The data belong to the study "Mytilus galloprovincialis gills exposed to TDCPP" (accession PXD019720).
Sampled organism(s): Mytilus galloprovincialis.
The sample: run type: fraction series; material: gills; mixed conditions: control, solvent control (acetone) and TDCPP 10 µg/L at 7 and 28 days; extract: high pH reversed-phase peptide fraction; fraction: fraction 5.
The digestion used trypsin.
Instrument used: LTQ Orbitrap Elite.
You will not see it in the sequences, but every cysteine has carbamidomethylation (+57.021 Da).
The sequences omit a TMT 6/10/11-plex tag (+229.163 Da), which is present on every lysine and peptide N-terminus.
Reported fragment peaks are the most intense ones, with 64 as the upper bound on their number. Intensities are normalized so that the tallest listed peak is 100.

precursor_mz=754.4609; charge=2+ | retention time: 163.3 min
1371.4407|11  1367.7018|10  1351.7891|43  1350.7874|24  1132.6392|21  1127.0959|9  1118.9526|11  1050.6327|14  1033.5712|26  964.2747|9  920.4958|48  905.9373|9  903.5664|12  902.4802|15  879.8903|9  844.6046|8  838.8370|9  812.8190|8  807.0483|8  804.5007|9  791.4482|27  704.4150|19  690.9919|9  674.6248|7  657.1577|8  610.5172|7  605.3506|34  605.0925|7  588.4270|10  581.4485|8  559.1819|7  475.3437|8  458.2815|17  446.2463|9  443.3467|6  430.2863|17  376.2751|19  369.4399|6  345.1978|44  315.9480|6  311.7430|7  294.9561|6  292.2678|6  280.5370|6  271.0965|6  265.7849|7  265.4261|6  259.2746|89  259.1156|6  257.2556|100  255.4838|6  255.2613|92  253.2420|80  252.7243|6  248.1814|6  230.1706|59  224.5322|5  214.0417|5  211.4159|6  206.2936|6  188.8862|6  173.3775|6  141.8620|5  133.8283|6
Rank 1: DIFVSELVK
P(correct): 0.99
Modified residues: only the fixed ones
Monoisotopic mass: 1506.9063 Da
Error: +0.6 ppm
Explained intensity: 36%
Bonds covered: 8 of 8
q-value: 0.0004
Residues whose order the peaks leave open: none
Fragment matches:
- 230.17: tag ion
- 920.50: b6
- 345.20: b1
- 605.35: b3
- 791.45: b5
- 1033.57: b7
- 1132.64: b8
- 376.28: y1
- 704.42: b4
- 458.28: b2
- 430.29: a2
- 902.48: b6-H2O
- 1050.63: y7
- 903.57: y6
- 588.43: y3
- 804.50: y5
- 475.34: y2